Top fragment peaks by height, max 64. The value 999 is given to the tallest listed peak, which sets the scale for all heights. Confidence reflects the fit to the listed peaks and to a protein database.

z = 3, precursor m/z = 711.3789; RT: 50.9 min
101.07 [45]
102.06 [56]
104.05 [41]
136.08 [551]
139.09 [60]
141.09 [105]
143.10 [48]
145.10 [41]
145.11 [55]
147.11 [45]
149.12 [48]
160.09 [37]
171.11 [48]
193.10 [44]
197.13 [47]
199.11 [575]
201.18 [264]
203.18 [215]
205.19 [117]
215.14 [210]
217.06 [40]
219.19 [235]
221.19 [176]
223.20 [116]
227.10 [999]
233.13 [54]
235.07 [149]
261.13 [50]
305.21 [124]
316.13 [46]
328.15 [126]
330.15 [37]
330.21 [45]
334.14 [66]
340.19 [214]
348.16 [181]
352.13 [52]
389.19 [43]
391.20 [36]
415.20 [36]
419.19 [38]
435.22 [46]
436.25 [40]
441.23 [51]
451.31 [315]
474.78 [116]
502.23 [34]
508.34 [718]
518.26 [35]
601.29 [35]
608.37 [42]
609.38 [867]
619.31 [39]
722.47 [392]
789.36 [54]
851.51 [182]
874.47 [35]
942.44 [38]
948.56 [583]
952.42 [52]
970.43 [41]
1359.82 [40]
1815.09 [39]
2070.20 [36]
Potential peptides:
1. VSM(ox)LATMGYITPEITGK(itraq8), probability 0.80
2. VSM(ox)LATMGYITPELTGK(itraq8), probability 0.20
Measured neutral mass: 2131.115 Da
Peak labels for the leading candidate: 451.31 = y1 | 508.34 = y2 | 609.38 = y3 | 722.47 = y4 | 851.51 = y5 | 948.56 = y6 | 474.78 = y6²⁺ | 334.14 = b3 | 518.26 = b5 | 619.31 = b6 | 970.43 = b9 | 316.13 = b3-H2O | 601.29 = b6-H2O | 789.36 = b8-H2O | 952.42 = b9-H2O | 942.44 = a9 | 171.11 = int(TP-CO) | 197.13 = int(IT-H2O) | 199.11 = int(TP) | 215.14 = int(IT) | 217.06 = int(SM(ox)-H2O) | 227.10 = int(PE) | 233.13 = int(M(ox)L-CO) | 235.07 = int(SM(ox)) | 261.13 = int(M(ox)L) | 328.15 = int(TPE) | 330.15 = int(SM(ox)L-H2O) | 340.19 = int(PEI) | 348.16 = int(SM(ox)L) | 352.13 = int(MGY) | 419.19 = int(SM(ox)LA) | 435.22 = int(GYIT) | 441.23 = int(ITPE) | 102.06 = immonium E | 104.05 = immonium M | 136.08 = immonium Y | 305.21 = whole tag

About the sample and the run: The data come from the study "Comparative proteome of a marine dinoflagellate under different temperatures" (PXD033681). The biological source of the sample is Prorocentrum donghaiense. Sample conditions: material: cells; medium: K medium in filtered seawater (30 psu); itraq mix: 19, 22, 25 and 28 °C, two biological replicates each. Cleaved with trypsin. Acquisition: HCD on Q Exactive.